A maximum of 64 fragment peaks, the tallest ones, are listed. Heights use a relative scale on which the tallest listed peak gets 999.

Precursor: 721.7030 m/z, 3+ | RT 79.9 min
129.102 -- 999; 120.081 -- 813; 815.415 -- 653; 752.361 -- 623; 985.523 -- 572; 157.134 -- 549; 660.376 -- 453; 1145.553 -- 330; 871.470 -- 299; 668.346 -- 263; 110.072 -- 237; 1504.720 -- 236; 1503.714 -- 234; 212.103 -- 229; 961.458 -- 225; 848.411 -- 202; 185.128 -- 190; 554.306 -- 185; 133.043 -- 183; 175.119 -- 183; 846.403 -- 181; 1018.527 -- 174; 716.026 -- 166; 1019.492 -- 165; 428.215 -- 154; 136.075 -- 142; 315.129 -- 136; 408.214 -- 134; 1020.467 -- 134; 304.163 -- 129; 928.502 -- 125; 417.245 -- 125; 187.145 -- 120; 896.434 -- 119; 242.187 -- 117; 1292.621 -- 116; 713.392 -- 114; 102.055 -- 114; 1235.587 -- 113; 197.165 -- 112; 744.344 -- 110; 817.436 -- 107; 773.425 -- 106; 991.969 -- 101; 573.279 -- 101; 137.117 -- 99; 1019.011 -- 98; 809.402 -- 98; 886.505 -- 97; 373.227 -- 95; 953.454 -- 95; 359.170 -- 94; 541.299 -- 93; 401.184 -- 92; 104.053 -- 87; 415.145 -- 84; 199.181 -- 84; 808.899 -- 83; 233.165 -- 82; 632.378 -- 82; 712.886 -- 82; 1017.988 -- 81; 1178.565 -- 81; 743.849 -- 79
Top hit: KLMSSLPNFC[Carbamidomethyl]GIFNHLER
Chance of being right: 0.99
Alternative assignments: -
Modified residues: carbamidomethylation on C10
Chemical formula: C96H151N27O26S2
Share of listed intensity explained: 64%
Protein match: KH domain-containing RNA-binding protein QKI (QKI, Q96PU8)
Protein positions: 26-43
Taxon: Homo sapiens
Observed mass: 2162.087 Da
Assignments: 175.119: y1 +R | 304.163: y2 +E | 417.245: y3 +L | 554.306: y4 +H | 668.346: y5 +N | 815.415: y6 +F | 408.214: y6^2+ | 928.502: y7 +I | 985.523: y8 +G | 1145.553: y9 +C[Carbamidomethyl] | 573.279: y9^2+ | 1292.621: y10 +F | 1503.714: y12 +PN | 752.361: y12^2+ | 808.899: y13^2+ +L | 961.458: y16^2+ +MSS | 1017.988: y17^2+ +L | 242.187: b2 +KL | 373.227: b3 +M | 660.376: b6 +SSL | 871.470: b8 +PN | 1018.527: b9 +F | 1178.565: b10 +C[Carbamidomethyl] | 1235.587: b11 +G | 743.849: y12-NH3^2+ | 632.378: a6 | 716.026: precursor-NH3^3+ | 212.103: internal PN | 359.170: internal PNF | 102.055: imm. E | 104.053: imm. M | 110.072: imm. H | 120.081: imm. F | 133.043: imm. C(cam) | 744.344: y12-NH3^2+ isotope | 809.402: y13^2+ isotope | 1504.720: y12 isotope

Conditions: Sample organism: Homo sapiens. The sample: extract: whole proteome; method: triplex SILAC (light/medium/heavy), basic reversed-phase fractionation, Q Exactive; silac mix: light DMSO, medium lenalidomide 1 uM, heavy lenalidomide 10 uM; fraction: 08. Protease for the digest: trypsin. The fragmentation method was HCD.